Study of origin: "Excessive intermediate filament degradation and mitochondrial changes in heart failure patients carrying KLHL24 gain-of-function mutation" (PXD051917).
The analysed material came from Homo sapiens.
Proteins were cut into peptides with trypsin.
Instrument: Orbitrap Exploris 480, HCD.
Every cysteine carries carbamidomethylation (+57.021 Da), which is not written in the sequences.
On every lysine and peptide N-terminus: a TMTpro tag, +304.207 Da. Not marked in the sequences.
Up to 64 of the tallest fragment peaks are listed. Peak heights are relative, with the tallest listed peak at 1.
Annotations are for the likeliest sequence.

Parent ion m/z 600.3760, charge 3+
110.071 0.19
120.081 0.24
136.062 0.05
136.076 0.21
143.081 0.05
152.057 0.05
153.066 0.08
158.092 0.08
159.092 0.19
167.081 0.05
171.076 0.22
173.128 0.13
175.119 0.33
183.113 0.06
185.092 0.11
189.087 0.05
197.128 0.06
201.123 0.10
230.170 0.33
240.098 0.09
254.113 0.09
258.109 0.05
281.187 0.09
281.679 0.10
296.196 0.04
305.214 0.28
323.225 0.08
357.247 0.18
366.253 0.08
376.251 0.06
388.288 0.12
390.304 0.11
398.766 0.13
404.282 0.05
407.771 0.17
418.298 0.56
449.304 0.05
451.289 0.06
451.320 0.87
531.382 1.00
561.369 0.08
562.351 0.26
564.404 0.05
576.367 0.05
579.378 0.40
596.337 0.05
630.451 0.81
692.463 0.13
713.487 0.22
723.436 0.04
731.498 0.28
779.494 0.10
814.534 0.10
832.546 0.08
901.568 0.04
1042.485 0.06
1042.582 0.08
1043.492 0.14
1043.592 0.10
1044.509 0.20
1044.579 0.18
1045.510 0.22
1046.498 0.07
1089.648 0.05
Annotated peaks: 531.382 b(2), 451.320 y(1), 630.451 b(3), 418.298 b(1), 579.378 y(2), 305.214 whole tag, 731.498 b(4), 562.351 y(2)-NH3, 171.076 internal TS-H2O, 713.487 b(4)-H2O, 692.463 y(3), 173.128 internal VT-CO, 390.304 a(1), 281.679 y(2)-NH3^2, 814.534 b(5)-H2O, 779.494 y(4), 201.123 internal VT, 561.369 y(2)-H2O, 832.546 b(5), 183.113 internal VT-H2O, 189.087 internal TS, 1089.648 b(8)-H2O, 901.568 b(6)-H2O
Candidates, best first:
  LLVTTSTSLQK, 99%
PTMs: only the fixed ones | Elemental formula: C68[13C]14H145N15[15N]4O24 | Calculated mass: 1798.1061 Da | Error: +0.0 ppm | Cleavages seen: 9 of 10 | Organism: Homo sapiens | Neutral mass: 1798.106 Da